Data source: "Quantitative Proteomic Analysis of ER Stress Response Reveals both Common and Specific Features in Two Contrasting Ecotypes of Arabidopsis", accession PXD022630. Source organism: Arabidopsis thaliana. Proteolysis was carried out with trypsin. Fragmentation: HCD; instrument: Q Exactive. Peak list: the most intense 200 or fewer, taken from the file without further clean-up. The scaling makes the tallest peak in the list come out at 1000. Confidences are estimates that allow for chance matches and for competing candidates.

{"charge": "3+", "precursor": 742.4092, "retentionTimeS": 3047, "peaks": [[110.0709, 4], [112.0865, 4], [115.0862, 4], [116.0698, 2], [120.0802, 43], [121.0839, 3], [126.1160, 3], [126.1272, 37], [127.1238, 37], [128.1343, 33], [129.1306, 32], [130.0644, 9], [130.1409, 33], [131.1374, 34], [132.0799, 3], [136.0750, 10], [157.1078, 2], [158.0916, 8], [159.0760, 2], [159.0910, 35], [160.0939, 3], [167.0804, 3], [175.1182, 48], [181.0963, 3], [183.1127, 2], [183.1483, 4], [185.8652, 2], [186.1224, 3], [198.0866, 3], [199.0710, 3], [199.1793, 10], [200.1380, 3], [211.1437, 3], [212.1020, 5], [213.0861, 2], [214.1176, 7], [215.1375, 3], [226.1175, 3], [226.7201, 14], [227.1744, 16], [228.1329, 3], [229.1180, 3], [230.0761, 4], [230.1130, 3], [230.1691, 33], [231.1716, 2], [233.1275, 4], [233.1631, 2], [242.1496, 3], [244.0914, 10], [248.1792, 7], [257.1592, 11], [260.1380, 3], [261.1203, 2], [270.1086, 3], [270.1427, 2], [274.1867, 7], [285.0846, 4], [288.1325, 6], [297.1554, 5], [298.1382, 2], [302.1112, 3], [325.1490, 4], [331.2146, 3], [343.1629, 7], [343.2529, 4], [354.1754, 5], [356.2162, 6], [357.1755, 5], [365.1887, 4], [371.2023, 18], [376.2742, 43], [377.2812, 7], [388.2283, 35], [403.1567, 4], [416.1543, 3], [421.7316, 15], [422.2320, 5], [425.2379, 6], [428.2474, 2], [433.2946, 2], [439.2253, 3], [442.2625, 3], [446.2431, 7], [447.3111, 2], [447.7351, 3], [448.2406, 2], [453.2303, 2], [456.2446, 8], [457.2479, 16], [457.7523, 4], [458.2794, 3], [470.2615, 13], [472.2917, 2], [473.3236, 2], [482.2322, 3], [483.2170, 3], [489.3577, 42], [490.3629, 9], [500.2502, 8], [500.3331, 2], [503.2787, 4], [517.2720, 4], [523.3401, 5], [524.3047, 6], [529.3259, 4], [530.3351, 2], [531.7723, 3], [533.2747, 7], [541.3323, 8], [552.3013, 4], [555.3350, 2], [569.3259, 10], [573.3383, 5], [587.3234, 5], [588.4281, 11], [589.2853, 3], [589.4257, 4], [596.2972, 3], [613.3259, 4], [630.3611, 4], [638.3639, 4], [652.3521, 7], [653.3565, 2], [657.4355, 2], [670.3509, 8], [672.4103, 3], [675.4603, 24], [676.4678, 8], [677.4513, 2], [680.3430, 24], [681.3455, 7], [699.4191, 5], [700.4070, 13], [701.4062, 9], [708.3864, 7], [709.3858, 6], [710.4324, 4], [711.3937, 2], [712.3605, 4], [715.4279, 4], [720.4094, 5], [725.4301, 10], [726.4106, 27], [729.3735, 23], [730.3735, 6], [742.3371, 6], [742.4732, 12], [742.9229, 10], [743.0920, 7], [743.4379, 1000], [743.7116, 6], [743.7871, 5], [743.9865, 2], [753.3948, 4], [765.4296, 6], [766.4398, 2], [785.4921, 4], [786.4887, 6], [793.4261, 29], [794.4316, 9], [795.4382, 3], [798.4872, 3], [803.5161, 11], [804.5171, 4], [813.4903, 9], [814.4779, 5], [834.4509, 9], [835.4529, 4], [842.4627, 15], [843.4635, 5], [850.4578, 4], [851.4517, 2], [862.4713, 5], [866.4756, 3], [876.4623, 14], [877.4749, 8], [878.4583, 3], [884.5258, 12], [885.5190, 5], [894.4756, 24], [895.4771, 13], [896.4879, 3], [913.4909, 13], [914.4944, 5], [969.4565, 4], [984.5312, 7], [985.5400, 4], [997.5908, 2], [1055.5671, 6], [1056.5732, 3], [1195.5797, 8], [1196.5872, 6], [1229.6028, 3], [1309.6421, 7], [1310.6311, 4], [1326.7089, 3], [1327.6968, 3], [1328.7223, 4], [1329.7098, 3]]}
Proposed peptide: (tmt)-TN(deam)SFLTWDNLQSVLK(tmt) (prob. 99%)
Formula: C96[13C]8H163N21[15N]2O30
Intensity explained: 28%
Backbone bonds with an ion: 13 of 14
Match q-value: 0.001
Source protein: Isocitrate dehydrogenase [NAD] catalytic subunit 6, mitochondrial (IDH6, Q8LG77)
Residues the ladder does not order: N9-L10
Labelled peaks: 120.0802 is imm(F); 121.0839 is imm(F) 13C; 126.1160 is tag reporter; 126.1272 is tag reporter; 127.1238 is tag reporter; 128.1343 is tag reporter; 129.1306 is tag reporter; 130.1409 is tag reporter; 131.1374 is tag reporter; 159.0910 is imm(W); 160.0939 is imm(W) 13C; 230.1691 is whole tag; 231.1716 is whole tag 13C; 331.2146 is b1; 343.1629 is int. DNL; 376.2742 is y1; 377.2812 is y1 13C; 403.1567 is int. TWD; 416.1543 is int. WDN; 428.2474 is int. LQSV; 446.2431 is b2; 489.3577 is y2; 490.3629 is y2 13C; 533.2747 is b3; 573.3383 is y8^2; 588.4281 is y3; 589.4257 is y3 13C; 652.3521 is a4; 653.3565 is a4 13C; 675.4603 is y4; 676.4678 is y4 13C; 680.3430 is b4; 681.3455 is b4 13C; 708.3864 is y10-17^2; 765.4296 is a5; 766.4398 is a5 13C; 786.4887 is y5-17; 793.4261 is b5; 794.4316 is b5 13C; 795.4382 is b5 13C2; 803.5161 is y5; 804.5171 is y5 13C; 866.4756 is a6; 876.4623 is b6-18; 877.4749 is b6-18 13C; 894.4756 is b6; 895.4771 is b6 13C; 896.4879 is b6 13C2; 1195.5797 is b8; 1196.5872 is b8 13C